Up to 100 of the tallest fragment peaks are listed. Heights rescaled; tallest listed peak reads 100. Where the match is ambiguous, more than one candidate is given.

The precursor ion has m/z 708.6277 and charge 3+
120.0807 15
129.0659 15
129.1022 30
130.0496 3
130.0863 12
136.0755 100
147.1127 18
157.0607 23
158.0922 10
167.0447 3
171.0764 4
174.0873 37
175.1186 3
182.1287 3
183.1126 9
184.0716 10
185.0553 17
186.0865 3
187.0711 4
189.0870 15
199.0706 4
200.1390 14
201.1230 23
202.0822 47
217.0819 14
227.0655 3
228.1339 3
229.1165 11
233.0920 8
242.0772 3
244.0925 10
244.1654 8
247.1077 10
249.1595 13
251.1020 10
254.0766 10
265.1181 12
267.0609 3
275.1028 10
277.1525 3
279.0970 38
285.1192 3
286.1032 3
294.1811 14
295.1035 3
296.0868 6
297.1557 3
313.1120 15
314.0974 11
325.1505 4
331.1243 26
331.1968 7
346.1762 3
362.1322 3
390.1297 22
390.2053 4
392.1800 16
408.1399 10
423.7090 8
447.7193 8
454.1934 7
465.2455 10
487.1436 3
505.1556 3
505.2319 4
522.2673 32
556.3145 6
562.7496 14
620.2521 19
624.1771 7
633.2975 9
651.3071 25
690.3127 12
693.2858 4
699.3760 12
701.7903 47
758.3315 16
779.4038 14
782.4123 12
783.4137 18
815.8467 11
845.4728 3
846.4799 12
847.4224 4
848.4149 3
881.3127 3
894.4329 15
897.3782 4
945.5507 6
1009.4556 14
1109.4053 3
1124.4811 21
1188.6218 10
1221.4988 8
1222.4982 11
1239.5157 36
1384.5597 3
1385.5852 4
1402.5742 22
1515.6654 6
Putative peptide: NSEYDLYDDDDKEGGNFK
Confidence: almost certain
Not ruled out: nothing close
Calculated mass: 2122.8603 Da
Share of listed intensity explained: 70%
Organism: Plasmodium falciparum
Precursor neutral mass: 2122.861 Da
Order taken from the database: N1-S2, G15-N16
Peak annotations:
ion	m/z
y(1)	147.1127
y(2)	294.1811
y(4)	465.2455
y(5)	522.2673
y(6)	651.3071
y(7)	779.4038
y(7)^2	390.2053
y(8)	894.4329
y(8)^2	447.7193
y(9)	1009.4556
y(9)^2	505.2319
y(10)	1124.4811
y(10)^2	562.7496
y(11)	1239.5157
y(12)	1402.5742
y(12)^2	701.7903
y(13)	1515.6654
y(13)^2	758.3315
y(14)^2	815.8467
y(15)^2	897.3782
b(2)	202.0822
b(3)	331.1243
y(1)-18	129.1022
y(1)-17	130.0863
y(2)-17	277.1525
y(6)-18	633.2975
y(11)-18	1221.4988
y(12)-18	1384.5597
b(2)-18	184.0716
b(2)-17	185.0553
b(3)-18	313.1120
b(3)-17	314.0974
a(2)	174.0873
EG internal	187.0711
SE-28 internal	189.0870
SE-18 internal	199.0706
DL-28 internal	201.1230
SE internal	217.0819
DL internal	229.1165
EGG internal	244.0925
YD-28 internal	251.1020
YD internal	279.0970
EYD-18 internal	390.1297
YDL internal	392.1800
EYD internal	408.1399
imm(F)	120.0807
imm(Y)	136.0755
y(11)-18 isotope	1222.4982

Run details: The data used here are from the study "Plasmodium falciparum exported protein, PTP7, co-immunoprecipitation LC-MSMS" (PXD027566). The sample derives from Plasmodium falciparum 3D7. The study characterises PTP7 (PF3D7_0301700), an exported Plasmodium falciparum protein at the Maurer's clefts involved in trafficking the virulence protein EMP1 to the red blood cell surface. GFP-tagged PTP7 was immunoprecipitated from infected red blood cell lysates with GFP-Trap and co-purifying proteins were identified by LC-MS/MS. Sample conditions: material: infected red blood cells, mid-trophozoite stage; genotype: PTP7-GFP endogenous tag; treatment: GFP-Trap pull-down of PTP7-GFP; time: mid-trophozoite stage; medium: RPMI 1640 with human serum and AlbuMAX II, human red blood cells; extract: co-immunoprecipitation eluate (GFP-Trap). Peptides were produced with trypsin as the protease. MS instrument: Q Exactive HF.